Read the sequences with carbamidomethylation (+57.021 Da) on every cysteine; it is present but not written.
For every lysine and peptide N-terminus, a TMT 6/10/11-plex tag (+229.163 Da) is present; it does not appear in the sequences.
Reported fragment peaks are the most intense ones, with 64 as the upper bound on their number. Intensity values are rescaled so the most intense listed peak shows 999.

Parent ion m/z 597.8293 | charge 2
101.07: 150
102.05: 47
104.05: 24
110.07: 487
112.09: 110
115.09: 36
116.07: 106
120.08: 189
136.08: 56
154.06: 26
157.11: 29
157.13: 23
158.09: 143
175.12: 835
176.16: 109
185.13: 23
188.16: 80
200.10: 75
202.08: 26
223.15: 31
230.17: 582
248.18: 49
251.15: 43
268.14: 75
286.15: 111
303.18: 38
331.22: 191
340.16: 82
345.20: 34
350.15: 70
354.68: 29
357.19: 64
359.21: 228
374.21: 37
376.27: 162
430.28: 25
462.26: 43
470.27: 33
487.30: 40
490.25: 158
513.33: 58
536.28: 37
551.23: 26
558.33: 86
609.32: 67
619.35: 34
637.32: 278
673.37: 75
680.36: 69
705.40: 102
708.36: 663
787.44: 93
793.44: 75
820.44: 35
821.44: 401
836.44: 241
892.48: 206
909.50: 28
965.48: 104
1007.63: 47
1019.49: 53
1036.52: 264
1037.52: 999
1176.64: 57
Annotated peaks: imm(Q) at 101.07 | imm(E) at 102.05 | imm(M) at 104.05 | imm(R-17) at 112.09 | imm(F) at 120.08 | y1-18 at 157.11 | internal-AL-28 at 157.13 | y1-17 at 158.09 | y1 at 175.12 | internal-AL at 185.13 | internal-AQ at 200.10 | cleaved tag at 230.17 | y2-17 at 286.15 | y2 at 303.18 | a1 at 331.22 | internal-MFA at 350.15 | y3-17 at 357.19 | b1 at 359.21 | y3 at 374.21 | a2 at 462.26 | y4-17 at 470.27 | y4 at 487.30 | b2 at 490.25 | y5 at 558.33 | a3 at 609.32 | b3 at 637.32 | a4 at 680.36 | y6 at 705.40 | b4 at 708.36 | a5 at 793.44 | b5 at 821.44 | y7 at 836.44 | b6 at 892.48
Rank 1: EMFALAQR
Chance of being right: 99%
Competing matches: none found
Chemical formula: C50[13C]4H88N13[15N]O14S | Bonds covered: 7 of 7 | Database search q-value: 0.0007 | Residues whose order the peaks leave open: none

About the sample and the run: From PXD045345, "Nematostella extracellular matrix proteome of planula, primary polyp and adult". Sample source (organism): Nematostella vectensis. Sample conditions: material: decellularized mesoglea (extracellular matrix). Protease: trypsin. Run on Q Exactive.